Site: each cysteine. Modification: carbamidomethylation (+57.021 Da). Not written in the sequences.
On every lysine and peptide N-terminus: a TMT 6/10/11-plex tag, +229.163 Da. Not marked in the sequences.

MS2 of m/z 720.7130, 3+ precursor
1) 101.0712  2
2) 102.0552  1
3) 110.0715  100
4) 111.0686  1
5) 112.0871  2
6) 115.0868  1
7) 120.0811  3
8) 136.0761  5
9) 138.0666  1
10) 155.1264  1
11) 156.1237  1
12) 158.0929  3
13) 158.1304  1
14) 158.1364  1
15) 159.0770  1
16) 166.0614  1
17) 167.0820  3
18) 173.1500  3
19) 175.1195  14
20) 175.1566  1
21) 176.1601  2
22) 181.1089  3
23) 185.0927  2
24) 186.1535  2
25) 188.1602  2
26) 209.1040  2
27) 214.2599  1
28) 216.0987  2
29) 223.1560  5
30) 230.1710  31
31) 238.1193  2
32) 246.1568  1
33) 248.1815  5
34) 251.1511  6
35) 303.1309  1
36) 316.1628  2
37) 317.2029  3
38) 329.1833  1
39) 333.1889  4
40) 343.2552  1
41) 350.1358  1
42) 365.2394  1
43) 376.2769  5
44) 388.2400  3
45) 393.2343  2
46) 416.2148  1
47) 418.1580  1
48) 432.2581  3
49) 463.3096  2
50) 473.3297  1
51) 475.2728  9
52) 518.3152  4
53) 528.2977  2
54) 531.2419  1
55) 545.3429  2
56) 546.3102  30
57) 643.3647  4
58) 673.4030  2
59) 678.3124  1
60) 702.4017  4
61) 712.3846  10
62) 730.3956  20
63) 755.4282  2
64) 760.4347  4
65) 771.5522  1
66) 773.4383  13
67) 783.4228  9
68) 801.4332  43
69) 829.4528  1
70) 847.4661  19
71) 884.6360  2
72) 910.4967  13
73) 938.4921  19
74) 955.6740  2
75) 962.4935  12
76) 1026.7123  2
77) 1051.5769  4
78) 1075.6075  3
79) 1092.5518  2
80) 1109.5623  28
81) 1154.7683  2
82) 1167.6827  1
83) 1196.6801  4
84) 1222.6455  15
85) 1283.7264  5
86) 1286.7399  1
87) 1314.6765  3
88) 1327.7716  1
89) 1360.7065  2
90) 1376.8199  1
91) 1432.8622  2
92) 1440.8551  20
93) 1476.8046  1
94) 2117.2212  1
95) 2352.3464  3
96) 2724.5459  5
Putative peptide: SASAPSAHLFDSSQLVSAR, probability 0.99
PTMs: only the fixed ones
Bonds covered: 18 of 18
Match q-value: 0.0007
Protein: Junction-mediating and -regulatory protein (JMY, Q8N9B5)
Position in protein: 854-872
Species: Homo sapiens
Observed mass: 2159.117 Da
Order not shown by the fragments: none
Annotation:
- 101.07: Imm-Q
- 110.07: Imm-H
- 112.09: Imm-R-NH3
- 120.08: Imm-F
- 158.09: y1-NH3
- 159.08: internal-AS
- 167.08: internal-PS-H2O
- 175.12: y1
- 181.11: internal-AH-CO
- 185.09: internal-PS
- 209.10: internal-AH
- 216.10: internal-SQ
- 223.16: internal-HL-CO
- 230.17: tag ion
- 246.16: y2
- 251.15: internal-HL
- 303.13: internal-SSQ
- 316.16: y3-NH3
- 317.20: b1
- 329.18: internal-SQL
- 333.19: y3
- 350.14: internal-FDS
- 388.24: b2
- 416.21: internal-SSQL
- 418.16: internal-DSSQ
- 432.26: y4
- 475.27: b3
- 518.32: a4
- 528.30: b4-H2O
- 545.34: y5
- 546.31: b4
- 643.36: b5
- 673.40: y6
- 702.40: a6
- 712.38: b6-H2O
- 730.40: b6
- 760.43: y7
- 773.44: a7
- 783.42: b7-H2O
- 801.43: b7
- 829.45: y8-H2O
- 847.47: y8
- 910.50: a8
- 938.49: b8
- 962.49: y9
- 1051.58: b9
- 1109.56: y10
- 1222.65: y11

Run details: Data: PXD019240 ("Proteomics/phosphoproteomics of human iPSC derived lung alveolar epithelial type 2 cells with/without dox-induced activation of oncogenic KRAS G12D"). Sample source (organism): Homo sapiens. Conditions of this sample: strain: iPSC line with NKX2-1 GFP and SFTPC tdTomato reporters; material: iPSC-derived alveolar epithelial type 2 cells; genotype: doxycycline-inducible KRAS G12D in AAVS1; extract: whole proteome; tmt mix: doxycycline vs vehicle. Proteins were digested with trypsin. Note that the instrument was Q Exactive HF-X. Note that fragments of known charge are reported as if singly charged.